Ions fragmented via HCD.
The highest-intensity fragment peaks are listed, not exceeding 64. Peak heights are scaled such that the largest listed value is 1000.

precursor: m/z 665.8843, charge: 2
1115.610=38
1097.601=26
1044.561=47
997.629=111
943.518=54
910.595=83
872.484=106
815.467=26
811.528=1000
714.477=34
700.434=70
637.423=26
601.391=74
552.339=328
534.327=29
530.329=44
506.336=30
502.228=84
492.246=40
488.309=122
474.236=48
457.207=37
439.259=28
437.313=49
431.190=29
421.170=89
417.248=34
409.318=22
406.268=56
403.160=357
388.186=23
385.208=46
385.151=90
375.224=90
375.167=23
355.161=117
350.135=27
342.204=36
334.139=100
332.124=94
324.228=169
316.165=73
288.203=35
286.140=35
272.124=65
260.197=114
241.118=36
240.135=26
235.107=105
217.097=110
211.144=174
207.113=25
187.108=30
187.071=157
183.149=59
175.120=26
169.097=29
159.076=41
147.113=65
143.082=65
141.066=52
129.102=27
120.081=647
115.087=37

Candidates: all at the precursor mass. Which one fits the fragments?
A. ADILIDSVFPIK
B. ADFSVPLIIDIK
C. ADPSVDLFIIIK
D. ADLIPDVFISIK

ADFSVPLIIDIK, candidate B.

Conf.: 0.99
Annotation: 147.113 (y1) | 260.197 (y2) | 375.224 (y3) | 488.309 (y4) | 601.391 (y5) | 714.477 (y6) | 811.528 (y7) | 406.268 (y7^2) | 910.595 (y8) | 997.629 (y9) | 187.071 (b2) | 334.139 (b3) | 421.170 (b4) | 129.102 (y1-H2O) | 403.160 (b4-H2O) | 502.228 (b5-H2O) | 159.076 (a2) | 169.097 (internal SV-H2O) | 183.149 (internal PL-CO) | 187.108 (internal SV) | 207.113 (internal FS-CO) | 211.144 (internal PL) | 217.097 (internal FS-H2O) | 235.107 (internal FS) | 324.228 (internal PLI) | 332.124 (internal DFS-H2O) | 342.204 (internal IID) | 350.135 (internal DFS) | 437.313 (internal PLII) | 552.339 (internal PLIID) | 120.081 (F immonium)